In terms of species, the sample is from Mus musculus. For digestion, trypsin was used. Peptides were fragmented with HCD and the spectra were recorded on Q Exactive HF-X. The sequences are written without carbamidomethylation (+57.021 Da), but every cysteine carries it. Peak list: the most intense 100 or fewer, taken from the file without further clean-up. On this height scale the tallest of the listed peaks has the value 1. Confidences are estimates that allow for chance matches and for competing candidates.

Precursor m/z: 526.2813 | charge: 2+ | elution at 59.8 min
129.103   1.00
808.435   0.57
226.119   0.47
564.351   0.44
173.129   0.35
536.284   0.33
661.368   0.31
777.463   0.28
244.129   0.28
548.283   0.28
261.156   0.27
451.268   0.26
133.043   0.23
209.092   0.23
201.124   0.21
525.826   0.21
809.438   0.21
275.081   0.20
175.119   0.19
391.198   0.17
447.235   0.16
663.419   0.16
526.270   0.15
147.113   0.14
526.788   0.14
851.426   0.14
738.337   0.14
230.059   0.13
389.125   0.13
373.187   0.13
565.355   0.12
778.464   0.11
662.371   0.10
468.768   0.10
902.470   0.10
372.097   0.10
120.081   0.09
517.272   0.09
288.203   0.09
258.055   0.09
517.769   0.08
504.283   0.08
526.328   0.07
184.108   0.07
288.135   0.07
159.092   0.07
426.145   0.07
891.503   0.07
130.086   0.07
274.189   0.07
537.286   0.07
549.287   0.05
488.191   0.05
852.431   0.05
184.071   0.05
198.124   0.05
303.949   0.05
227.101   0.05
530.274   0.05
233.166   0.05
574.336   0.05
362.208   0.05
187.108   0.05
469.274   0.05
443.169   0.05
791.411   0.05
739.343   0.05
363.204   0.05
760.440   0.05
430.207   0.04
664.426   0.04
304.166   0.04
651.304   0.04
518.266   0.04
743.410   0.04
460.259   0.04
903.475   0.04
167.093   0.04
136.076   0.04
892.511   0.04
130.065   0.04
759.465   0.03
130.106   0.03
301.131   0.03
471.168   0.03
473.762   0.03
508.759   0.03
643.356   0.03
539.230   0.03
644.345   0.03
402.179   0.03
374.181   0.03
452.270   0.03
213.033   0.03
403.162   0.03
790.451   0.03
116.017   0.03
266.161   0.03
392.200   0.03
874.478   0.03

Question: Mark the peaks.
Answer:
147.113: y1 +K
261.156: y2 +N
447.235: y3 +W
548.283: y4 +T
661.368: y5 +L
808.435: y6 +F
468.768: y7++ +K
244.129: b2 +DK
391.198: b3 +F
504.283: b4 +L
791.411: b6 +TW
129.103: y1-H2O
130.086: y1-NH3
430.207: y3-NH3
530.274: y4-H2O
643.356: y5-H2O
644.345: y5-NH3
460.259: y7-NH3++
226.119: b2-H2O
227.101: b2-NH3
373.187: b3-H2O
363.204: a3
362.208: internal-FLT
402.179: internal-TWN
120.081: imm. F
159.092: imm. W
130.106: y1-H2O M+1
392.200: b3 M+1
469.274: y7++ M+1
549.287: y4 M+1
662.371: y5 M+1
809.438: y6 M+1

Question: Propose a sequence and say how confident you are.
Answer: DKFLTWNK, probability 99%
Probable second peptide in the scan: CNNVLYIR [z=2] - y1 175.119, b2 275.081, y2 288.203, b3 389.125, y3 451.268, b4 488.191, y4 564.351, y5 663.419, y6 777.463, y7 891.503